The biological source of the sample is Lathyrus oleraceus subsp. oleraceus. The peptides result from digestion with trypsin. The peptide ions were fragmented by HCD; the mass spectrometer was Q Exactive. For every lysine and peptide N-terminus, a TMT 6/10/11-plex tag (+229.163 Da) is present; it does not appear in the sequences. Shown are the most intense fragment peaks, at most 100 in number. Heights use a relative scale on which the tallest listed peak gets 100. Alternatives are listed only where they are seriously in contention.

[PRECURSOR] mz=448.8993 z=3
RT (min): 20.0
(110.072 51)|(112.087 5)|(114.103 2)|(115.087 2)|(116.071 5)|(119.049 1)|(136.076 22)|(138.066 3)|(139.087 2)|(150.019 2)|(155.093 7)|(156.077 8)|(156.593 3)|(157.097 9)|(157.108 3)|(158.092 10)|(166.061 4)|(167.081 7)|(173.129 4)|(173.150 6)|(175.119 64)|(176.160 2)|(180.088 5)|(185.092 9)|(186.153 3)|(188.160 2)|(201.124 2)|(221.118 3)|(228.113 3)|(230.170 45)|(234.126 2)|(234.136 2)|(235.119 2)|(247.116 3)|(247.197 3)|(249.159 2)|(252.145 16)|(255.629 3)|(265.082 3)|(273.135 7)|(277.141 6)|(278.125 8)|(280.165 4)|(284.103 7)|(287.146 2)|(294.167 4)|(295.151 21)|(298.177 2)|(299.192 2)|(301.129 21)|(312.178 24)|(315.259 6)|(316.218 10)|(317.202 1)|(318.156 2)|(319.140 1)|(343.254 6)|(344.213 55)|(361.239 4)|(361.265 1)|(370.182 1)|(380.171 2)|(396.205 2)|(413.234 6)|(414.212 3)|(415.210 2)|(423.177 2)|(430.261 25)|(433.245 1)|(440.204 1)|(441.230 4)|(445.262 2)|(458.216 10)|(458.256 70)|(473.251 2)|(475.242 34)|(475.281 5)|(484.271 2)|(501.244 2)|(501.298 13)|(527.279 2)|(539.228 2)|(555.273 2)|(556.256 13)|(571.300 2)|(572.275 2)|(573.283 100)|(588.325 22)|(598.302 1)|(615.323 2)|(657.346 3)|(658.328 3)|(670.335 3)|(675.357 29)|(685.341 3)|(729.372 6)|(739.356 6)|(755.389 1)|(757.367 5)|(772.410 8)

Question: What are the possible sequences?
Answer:
#1 NNDPSLYHR (99%)

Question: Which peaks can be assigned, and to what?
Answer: 573.283 = b3, 458.256 = b2, 175.119 = y1, 344.213 = b1, 110.072 = immonium H, 230.170 = intact tag, 475.242 = y3, 675.357 = y5, 430.261 = a2, 312.178 = y2, 588.325 = y4, 136.076 = immonium Y, 295.151 = y2-17, 301.129 = internal YH, 556.256 = b3-17, 158.092 = y1-17, 316.218 = a1, 458.216 = y3-17, 157.097 = internal PS-28, 185.092 = internal PS, 772.410 = y6, 167.081 = internal PS-18, 273.135 = internal YH-28, 739.356 = b5-18, 729.372 = a5, 757.367 = b5, 112.087 = immonium R-17, 441.230 = b2-17, 294.167 = y2-18, 173.129 = internal SL-28, 280.165 = internal PSL-18, 658.328 = y5-17, 157.108 = y1-18, 657.346 = y5-18, 156.593 = y2^2+, 414.212 = internal LYH, 670.335 = b4, 555.273 = b3-18, 298.177 = internal PSL, 571.300 = y4-17, 501.244 = y8^2+, 201.124 = internal SL, 755.389 = y6-17, 598.302 = internal PSLYH

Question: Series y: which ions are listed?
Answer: y1, y2, y3, y4, y5, y6 and y8.

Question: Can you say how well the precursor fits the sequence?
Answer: By calculation the m/z is 448.9001, which means an error of -1.8 ppm.